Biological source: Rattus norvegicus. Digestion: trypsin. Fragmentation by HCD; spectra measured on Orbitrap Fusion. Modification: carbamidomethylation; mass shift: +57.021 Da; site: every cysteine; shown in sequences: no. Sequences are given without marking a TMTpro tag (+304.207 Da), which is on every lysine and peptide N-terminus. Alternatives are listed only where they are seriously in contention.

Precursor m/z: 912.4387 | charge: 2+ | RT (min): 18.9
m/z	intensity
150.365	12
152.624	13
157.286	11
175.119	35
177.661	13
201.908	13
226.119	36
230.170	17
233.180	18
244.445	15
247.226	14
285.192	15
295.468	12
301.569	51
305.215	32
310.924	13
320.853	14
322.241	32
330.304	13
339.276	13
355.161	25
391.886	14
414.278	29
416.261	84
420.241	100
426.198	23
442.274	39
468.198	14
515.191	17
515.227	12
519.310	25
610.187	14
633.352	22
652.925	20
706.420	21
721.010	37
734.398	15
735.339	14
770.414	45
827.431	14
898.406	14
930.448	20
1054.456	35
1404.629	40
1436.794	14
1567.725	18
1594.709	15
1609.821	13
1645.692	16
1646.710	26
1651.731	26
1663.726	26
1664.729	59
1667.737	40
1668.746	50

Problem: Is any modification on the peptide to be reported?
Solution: Nope.

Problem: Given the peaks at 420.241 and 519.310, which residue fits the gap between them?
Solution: The separation is 99.069, consistent with valine (V) at residue mass 99.068.

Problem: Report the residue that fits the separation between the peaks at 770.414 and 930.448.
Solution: A gap of 160.034 fits cysteine (C) with carbamidomethylation, residue mass 160.031.

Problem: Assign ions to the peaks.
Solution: 420.241: b1 | 416.261: y4 | 770.414: y7 | 1404.629: y12 | 175.119: y1 | 1054.456: b6 | 305.215: whole tag | 519.310: b2 | 355.161: internal PQE | 426.198: internal PQEA | 633.352: b3 | 930.448: y8 | 515.191: internal CPQE | 734.398: b4

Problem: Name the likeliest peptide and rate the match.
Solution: DVNTCCPQEAAVR
ID confidence: 99%

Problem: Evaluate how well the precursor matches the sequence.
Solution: A theoretical m/z of 912.4386 puts the error at +0.1 ppm.

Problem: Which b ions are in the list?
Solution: b1, b2, b3, b4 and b6.

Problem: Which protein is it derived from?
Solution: RCR-type E3 ubiquitin transferase (Mycbp2, A0A8I6A2N3), residues 2704 to 2716 (other genes whose proteins hold it: 1).